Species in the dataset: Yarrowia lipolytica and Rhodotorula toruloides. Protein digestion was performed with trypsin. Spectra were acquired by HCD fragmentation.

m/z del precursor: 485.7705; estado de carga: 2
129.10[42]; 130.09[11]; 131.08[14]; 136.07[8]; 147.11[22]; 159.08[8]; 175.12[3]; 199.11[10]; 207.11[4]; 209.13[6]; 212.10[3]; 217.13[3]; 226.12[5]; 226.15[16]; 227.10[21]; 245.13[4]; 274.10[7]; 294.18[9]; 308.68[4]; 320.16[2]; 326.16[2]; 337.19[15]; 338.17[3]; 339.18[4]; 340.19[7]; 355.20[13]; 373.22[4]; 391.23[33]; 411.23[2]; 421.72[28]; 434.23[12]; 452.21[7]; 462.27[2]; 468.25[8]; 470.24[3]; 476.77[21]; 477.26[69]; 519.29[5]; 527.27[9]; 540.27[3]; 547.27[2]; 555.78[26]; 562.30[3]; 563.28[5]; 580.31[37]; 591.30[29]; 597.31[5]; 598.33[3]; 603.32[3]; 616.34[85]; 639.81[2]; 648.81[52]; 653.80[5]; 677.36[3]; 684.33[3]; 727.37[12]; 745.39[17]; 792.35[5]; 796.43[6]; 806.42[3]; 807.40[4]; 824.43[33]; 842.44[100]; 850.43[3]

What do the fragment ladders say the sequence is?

The neutral mass calculated from the precursor m/z 485.7705 and charge 2+ is 969.526 Da.

y ions in order from the C-terminus, measured from water plus a proton (19.018):
y1 147.11: +128.09 = K
y2 294.18: +147.07 = F
y3 391.23: +97.05 = P
y4 462.27: +71.04 = A
y5 519.29: +57.02 = G
y6 616.34: +97.05 = P
y7 745.39: +129.05 = E
y8 842.44: +97.05 = P
From the last y ion to the intact peptide (MH+): 128.09 = K

Here is the b series, read from the N-terminus and starting from a proton (1.007):
b2 226.15: +225.14 = a mass that would fit K + P
b3 355.20: +129.05 = E
b? 580.31: +225.11 = a mass that would fit P + Q
b? 677.36: +97.05 = P
b? 824.43: +147.07 = F
From the last b ion to the whole peptide (MH+, less water): 128.09 = K

Peptide match KPEPGAPFK; calc. mass 969.528 Da.

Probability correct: 99%
Assigned peaks: y1 = 147.11, y2 = 294.18, y3 = 391.23, y4 = 462.27, y5 = 519.29, y6 = 616.34, y6++ = 308.68, y7 = 745.39, y8 = 842.44, y8++ = 421.72, b2 = 226.15, b3 = 355.20, b6 = 580.31, b7 = 677.36, b7++ = 339.18, b8 = 824.43, y1-H2O = 129.10, y1-NH3 = 130.09, y3-H2O = 373.22, y7-H2O = 727.37, b2-NH3 = 209.13, b3-H2O = 337.19, b3-NH3 = 338.17, b6-H2O = 562.30, b6-NH3 = 563.28, b8-H2O = 806.42, b8-NH3 = 807.40, precursor-H2O++ = 476.77, precursor-NH3++ = 477.26, int(PE-CO) = 199.11, int(PF-CO) = 217.13, int(PGA) = 226.12, int(PE) = 227.10, int(PF) = 245.13, int(PEPGA) = 452.21, int(PGAPF) = 470.24